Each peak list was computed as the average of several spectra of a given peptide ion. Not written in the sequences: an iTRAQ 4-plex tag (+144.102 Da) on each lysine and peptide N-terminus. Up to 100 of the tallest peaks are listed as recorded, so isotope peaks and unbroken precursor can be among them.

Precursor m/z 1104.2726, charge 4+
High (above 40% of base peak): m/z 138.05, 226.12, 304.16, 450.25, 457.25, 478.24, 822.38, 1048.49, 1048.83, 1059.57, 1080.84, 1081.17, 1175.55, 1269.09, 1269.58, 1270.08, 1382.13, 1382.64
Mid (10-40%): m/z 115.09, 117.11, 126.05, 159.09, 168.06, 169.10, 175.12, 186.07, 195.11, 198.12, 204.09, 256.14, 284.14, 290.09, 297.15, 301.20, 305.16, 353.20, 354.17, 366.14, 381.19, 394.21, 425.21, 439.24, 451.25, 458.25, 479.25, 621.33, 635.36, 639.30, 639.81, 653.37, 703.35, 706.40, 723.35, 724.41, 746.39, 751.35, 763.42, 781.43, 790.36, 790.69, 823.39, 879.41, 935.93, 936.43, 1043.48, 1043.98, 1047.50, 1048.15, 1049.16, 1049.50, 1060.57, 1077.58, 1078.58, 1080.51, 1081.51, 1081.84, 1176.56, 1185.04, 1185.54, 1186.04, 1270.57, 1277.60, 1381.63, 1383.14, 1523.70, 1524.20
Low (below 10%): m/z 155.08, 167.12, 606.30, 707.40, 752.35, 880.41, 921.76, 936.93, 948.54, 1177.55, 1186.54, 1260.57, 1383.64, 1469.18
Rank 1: GVSS(ph)PVAGPAQPPPWPQPAPWSQPAFYDSSEQIASRDER [98%]
PTMs: phosphorylation on S4; Chemical formula: C192[13C]3H286N52[15N]O63P; Calculated monoisotopic mass: 4413.0614 Da; Matched intensity: 77%; Bonds covered: 14 of 38; Protein's organism: Mus musculus; Order taken from the database: G1-V2, S3-V6, P9-Q11, P13-W15, P16-Q17, P18-A19, P20-W21, S22-Q23, P24-D28, S29-D37
Fragment assignments: 117.11 reporter ion | 155.08 int GP | 159.09 W immonium | 167.12 int PP-CO | 169.10 int PA | 175.12 y1 | 195.11 int PP | 198.12 int QP-CO | 226.12 int QP | 256.14 int PW-CO | 284.14 int PW | 297.15 int PAQ | 301.20 b2 | 304.16 y2 | 305.16 y2 isotope | 354.17 int GPAQ | 381.19 int PPW | 394.21 int PAQP | 457.25 b4-H3PO4 | 458.25 b4-H3PO4 isotope | 478.24 int PPPW | 479.25 int PPPW isotope | 606.30 int PPWPQ | 639.30 y11++ | 639.81 y11++ isotope | 653.37 b6-H3PO4 | 703.35 int PPPWPQ | 723.35 a6 | 724.41 b7-H3PO4 | 751.35 b6 | 752.35 b6 isotope | 781.43 b8-H3PO4 | 790.36 y20+++ | 790.69 y20+++ isotope | 822.38 b7 | 823.39 b7 isotope | 879.41 b8 | 880.41 b8 isotope | 935.93 y16++ | 936.43 y16++ isotope | 936.93 y16++ 2nd isotope | 1043.48 y18++ | 1043.98 y18++ isotope | 1048.15 y27+++ | 1048.49 y27+++ isotope | 1048.83 y27+++ 2nd isotope | 1049.16 y27+++ 3rd isotope | 1077.58 b11-H3PO4 | 1078.58 b11-H3PO4 isotope | 1080.51 y28+++ | 1080.84 y28+++ isotope | 1081.17 y28+++ 2nd isotope | 1081.51 y28+++ 3rd isotope | 1175.55 b11 | 1176.56 b11 isotope | 1177.55 b11 2nd isotope | 1185.04 y20++ | 1185.54 y20++ isotope | 1186.04 y20++ 2nd isotope | 1186.54 y20++ 3rd isotope | 1260.57 y11-NH3 | 1269.09 y22++ | 1269.58 y22++ isotope | 1270.08 y22++ 2nd isotope | 1270.57 y22++ 3rd isotope | 1277.60 y11 | 1381.63 y24++ | 1382.13 y24++ isotope | 1382.64 y24++ 2nd isotope | 1383.14 y24++ 3rd isotope

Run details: Sample source (organism): Mus musculus. Peptides were fragmented with HCD.